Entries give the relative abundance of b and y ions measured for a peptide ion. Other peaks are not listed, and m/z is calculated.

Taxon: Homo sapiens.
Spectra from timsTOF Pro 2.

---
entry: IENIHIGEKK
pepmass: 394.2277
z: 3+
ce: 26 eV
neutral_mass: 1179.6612
peaks:
  - [275.208, 50, "y2"]
  - [304.164, 73, "b5(2+)"]
  - [389.216, 47, "b7(2+)"]
  - [404.250, 54, "y3"]
  - [461.272, 63, "y4"]
  - [534.296, 47, "y9(2+)"]
  - [574.356, 31, "y5"]
  - [607.320, 100, "b5"]

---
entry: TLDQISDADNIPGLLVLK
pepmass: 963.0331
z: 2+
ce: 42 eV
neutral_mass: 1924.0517
peaks:
  - [330.166, 48, "b3"]
  - [458.225, 69, "b4"]
  - [472.349, 48, "y4"]
  - [571.309, 71, "b5"]
  - [658.341, 50, "b6"]
  - [739.508, 100, "y7"]
  - [852.592, 22, "y8"]
  - [959.432, 52, "b9"]
  - [1081.662, 37, "y10"]
  - [1152.699, 42, "y11"]
  - [1186.559, 53, "b11"]
  - [1267.726, 31, "y12"]
  - [1354.758, 19, "y13"]

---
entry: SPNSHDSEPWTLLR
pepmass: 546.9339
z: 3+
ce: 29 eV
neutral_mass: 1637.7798
peaks:
  - [288.203, 27, "y2"]
  - [299.135, 25, "b3"]
  - [393.237, 52, "y6(2+)"]
  - [401.287, 40, "y3"]
  - [427.667, 45, "b8(2+)"]
  - [476.194, 19, "b9(2+)"]
  - [502.335, 100, "y4"]
  - [523.226, 11, "b5"]
  - [638.253, 17, "b6"]
  - [688.414, 41, "y5"]
  - [725.285, 17, "b7"]
  - [727.855, 22, "y12(2+)"]
  - [785.467, 42, "y6"]
  - [854.328, 14, "b8"]
  - [914.509, 20, "y7"]
  - [951.380, 15, "b9"]

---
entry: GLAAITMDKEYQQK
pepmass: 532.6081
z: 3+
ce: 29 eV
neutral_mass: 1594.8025
peaks:
  - [313.187, 14, "b4"]
  - [527.319, 31, "b6"]
  - [535.253, 70, "y8(2+)"]
  - [566.293, 46, "y4"]
  - [585.777, 43, "y9(2+)"]
  - [642.319, 66, "y10(2+)"]
  - [677.837, 100, "y11(2+)"]
  - [695.336, 28, "y5"]
  - [713.356, 78, "y12(2+)"]
  - [725.356, 54, "b13(2+)"]
  - [823.431, 48, "y6"]
  - [938.458, 57, "y7"]
  - [1069.498, 37, "y8"]
  - [1170.546, 35, "y9"]

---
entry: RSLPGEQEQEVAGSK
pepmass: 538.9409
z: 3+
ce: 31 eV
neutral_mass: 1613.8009
peaks:
  - [291.166, 38, "y3"]
  - [357.224, 56, "b3"]
  - [359.690, 11, "y7(2+)"]
  - [362.203, 100, "y4"]
  - [454.277, 30, "b4"]
  - [461.272, 44, "y5"]
  - [511.299, 41, "b5"]
  - [513.254, 55, "b9(2+)"]
  - [590.314, 54, "y6"]
  - [627.310, 73, "b11(2+)"]
  - [640.341, 65, "b6"]
  - [691.339, 30, "b13(2+)"]
  - [718.373, 30, "y7"]
  - [734.855, 30, "b14(2+)"]
  - [768.400, 61, "b7"]
  - [847.416, 43, "y8"]
  - [897.442, 18, "b8"]

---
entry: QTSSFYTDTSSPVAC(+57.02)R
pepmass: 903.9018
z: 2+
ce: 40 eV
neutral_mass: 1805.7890
peaks:
  - [317.146, 100, "b3"]
  - [551.246, 41, "b5"]
  - [602.308, 37, "y5"]
  - [689.340, 46, "y6"]
  - [776.372, 50, "y7"]
  - [877.420, 63, "y8"]
  - [992.447, 58, "y9"]
  - [1093.494, 61, "y10"]
  - [1118.464, 39, "b10"]

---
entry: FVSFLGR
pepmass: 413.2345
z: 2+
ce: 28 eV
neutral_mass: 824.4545
peaks:
  - [247.144, 13, "b2"]
  - [345.224, 13, "y3"]
  - [492.293, 12, "y4"]
  - [579.325, 100, "y5"]
  - [678.393, 10, "y6"]